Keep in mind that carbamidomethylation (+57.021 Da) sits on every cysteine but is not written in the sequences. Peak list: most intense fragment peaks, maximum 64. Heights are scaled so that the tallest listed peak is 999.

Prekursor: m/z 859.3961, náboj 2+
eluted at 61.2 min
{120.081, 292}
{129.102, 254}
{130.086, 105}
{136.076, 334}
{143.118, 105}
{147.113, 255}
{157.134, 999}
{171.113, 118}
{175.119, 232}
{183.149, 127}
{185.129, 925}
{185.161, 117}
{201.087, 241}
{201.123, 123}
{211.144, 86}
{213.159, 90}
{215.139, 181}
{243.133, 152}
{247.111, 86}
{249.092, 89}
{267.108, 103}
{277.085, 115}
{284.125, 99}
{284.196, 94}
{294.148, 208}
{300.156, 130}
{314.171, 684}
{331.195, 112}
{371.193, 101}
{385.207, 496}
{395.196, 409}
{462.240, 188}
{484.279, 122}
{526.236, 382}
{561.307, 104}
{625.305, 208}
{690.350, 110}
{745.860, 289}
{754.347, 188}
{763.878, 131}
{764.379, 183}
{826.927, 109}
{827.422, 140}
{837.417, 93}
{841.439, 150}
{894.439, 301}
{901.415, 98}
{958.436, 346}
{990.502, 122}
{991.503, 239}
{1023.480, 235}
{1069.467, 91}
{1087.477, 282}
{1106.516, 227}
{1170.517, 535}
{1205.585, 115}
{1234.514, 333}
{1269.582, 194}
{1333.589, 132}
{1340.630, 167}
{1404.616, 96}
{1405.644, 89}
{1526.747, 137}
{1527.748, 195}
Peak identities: 157.13: a2, 185.13: b2, 314.17: b3, 1170.52: y10-CH4SO, 385.21: b4, 395.20: y3, 526.24: y4, 958.44: y8, 1234.51: y10, 894.44: y8-CH4SO, 120.08: imm(F), 1087.48: y9, 147.11: y1, 129.10: y1-H2O, 201.09: internal-EA, 1023.48: y9-CH4SO, 294.15: y2, 625.31: y5, 1269.58: y11-CH4SO, 754.35: y6, 462.24: y4-CH4SO, 215.14: internal-LE-CO, 1340.63: y12-CH4SO, 243.13: internal-LE, 1333.59: y11, 300.16: internal-EAV, 484.28: b5, 171.11: internal-AV, 277.09: internal-M[Oxidation]E, 331.20: y3-CH4SO, 690.35: y6-CH4SO, 130.09: y1-NH3, 143.12: internal-AV-CO, 561.31: y5-CH4SO, 901.42: y7, 1404.62: y12, 837.42: y7-CH4SO, 1069.47: y9-H2O, 249.09: internal-TM[Oxidation], 247.11: internal-VM[Oxidation]
Match: ALEAVM[Oxidation]EGFEVMTM[Oxidation]K (high, 99%)
Intensity explained: 74%
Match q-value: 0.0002

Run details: Sample details: organism: Metallosphaera javensis and Candidatus Micrarchaeota ARM-1; material: whole cells; treatment: co-culture with symbiont ARM-1. Digested with trypsin. MS instrument: Orbitrap Exploris 480 | fragmentation: HCD.